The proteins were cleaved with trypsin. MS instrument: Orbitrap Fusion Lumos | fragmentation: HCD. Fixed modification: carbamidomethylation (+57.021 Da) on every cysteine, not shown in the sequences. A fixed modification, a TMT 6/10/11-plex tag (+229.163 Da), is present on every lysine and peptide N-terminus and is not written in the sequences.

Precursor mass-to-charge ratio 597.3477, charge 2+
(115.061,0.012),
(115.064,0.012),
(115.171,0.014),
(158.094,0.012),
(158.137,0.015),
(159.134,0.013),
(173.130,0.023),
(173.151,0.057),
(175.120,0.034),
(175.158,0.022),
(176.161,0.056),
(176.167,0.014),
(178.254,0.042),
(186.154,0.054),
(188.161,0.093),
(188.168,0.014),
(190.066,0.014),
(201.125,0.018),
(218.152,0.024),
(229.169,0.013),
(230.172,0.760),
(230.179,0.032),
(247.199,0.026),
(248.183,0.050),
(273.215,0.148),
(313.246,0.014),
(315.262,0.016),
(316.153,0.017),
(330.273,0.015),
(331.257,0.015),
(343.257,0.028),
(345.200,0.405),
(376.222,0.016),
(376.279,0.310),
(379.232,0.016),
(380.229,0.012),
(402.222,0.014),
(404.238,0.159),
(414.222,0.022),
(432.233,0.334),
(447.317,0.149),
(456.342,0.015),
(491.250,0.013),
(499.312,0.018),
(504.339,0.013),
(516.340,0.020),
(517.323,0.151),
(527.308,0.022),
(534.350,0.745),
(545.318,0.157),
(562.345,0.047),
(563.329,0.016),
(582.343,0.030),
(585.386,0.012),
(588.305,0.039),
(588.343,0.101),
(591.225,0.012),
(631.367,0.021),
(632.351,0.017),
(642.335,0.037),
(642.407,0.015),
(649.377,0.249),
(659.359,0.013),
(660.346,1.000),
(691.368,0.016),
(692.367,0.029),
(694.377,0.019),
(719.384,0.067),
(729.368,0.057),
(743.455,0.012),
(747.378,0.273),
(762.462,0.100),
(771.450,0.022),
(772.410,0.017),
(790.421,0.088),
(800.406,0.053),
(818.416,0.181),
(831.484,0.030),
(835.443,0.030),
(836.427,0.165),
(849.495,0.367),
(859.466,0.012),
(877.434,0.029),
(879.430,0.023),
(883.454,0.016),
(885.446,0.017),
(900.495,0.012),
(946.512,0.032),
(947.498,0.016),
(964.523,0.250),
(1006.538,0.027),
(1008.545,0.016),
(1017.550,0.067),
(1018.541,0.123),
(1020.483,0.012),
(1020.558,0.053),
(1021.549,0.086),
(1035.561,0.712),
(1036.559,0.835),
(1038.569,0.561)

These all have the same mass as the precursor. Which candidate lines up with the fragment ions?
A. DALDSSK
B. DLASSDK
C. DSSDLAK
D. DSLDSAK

Answer: D
Matches among the b and y ions: 4 for A, 4 for B, 8 for C and 12 for D.

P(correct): 99%
Marked peaks:
173.130: int. SL-28
201.125: int. SL
230.172: whole tag
316.153: int. SLD
345.200: b1
376.279: y1
404.238: a2
414.222: b2-18
432.233: b2
447.317: y2
516.340: y3-18
517.323: a3
527.308: b3-18
534.350: y3
545.318: b3
588.343: p-18^2
631.367: y4-18
632.351: y4-17
642.335: b4-18
649.377: y4
660.346: b4
719.384: a5
729.368: b5-18
747.378: b5
762.462: y5
790.421: a6
800.406: b6-18
818.416: b6
831.484: y6-18
849.495: y6